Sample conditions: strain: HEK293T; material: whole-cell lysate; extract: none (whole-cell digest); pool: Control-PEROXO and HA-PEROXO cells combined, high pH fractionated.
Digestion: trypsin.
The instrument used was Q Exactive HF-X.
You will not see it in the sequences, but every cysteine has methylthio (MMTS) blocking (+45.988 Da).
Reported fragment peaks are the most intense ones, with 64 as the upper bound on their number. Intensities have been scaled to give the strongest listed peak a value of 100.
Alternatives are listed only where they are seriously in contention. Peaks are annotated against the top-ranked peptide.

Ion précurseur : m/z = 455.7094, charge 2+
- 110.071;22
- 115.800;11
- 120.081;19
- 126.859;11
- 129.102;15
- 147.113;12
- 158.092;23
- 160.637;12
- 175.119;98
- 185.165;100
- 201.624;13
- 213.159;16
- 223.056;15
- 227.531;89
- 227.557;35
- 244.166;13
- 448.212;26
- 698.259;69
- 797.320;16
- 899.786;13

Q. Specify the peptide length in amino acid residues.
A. A total of 8 residues.

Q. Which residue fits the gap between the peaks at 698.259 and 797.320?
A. The gap is 99.061, which matches valine (V), residue mass 99.068.

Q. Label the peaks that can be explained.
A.
y1 175.119
y4 448.212
y6 698.259
y7 797.320
b2 213.159
y1-NH3 158.092
a2 185.165

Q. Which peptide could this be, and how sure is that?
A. IVTCGTDR 0.98

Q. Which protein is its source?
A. Actin-related protein 2/3 complex subunit 1B (ARPC1B, O15143), residues 67 to 74.